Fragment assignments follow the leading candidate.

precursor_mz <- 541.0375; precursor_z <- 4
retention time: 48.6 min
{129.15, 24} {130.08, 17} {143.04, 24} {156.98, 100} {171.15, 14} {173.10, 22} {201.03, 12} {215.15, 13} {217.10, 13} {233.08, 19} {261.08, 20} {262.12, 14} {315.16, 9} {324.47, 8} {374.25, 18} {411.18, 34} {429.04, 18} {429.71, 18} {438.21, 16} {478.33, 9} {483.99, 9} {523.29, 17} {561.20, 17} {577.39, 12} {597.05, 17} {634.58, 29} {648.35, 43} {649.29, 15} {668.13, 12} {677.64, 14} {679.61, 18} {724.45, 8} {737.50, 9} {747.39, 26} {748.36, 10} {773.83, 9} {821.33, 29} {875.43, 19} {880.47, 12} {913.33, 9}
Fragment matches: [(561.20, "y6"), (648.35, "y7"), (747.39, "y8"), (875.43, "y9"), (523.29, "y11++"), (773.83, "y16++"), (677.64, "y20+++"), (261.08, "b2"), (217.10, "y2-NH3"), (233.08, "a2"), (374.25, "b3 or y8++"), (649.29, "y7 isotope"), (748.36, "y8 isotope")]
Proposed peptide: MELLKESDGLGIQVSGGRGSK
How sure: 0.90
Monoisotopic mass: 2160.1209 Da
Mass error: +0.0 ppm
Share of listed intensity explained: 32%
Bond coverage: 8 of 20
Source protein: PDZ domain-containing protein 2 (Pdzd2, E9Q1M1)
Residues: 335-355
Observed mass: 2160.121 Da

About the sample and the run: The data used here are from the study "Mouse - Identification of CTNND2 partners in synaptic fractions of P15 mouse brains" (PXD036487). This one is from Mus musculus. Experimental condition: strain: Swiss; material: brain synaptic membrane fraction; time: postnatal day 15. Proteins were digested with trypsin. The mass spectrometer used was Orbitrap Fusion, with HCD as the fragmentation method. Fragments were measured at unit resolution, so match them within 0.5 m/z.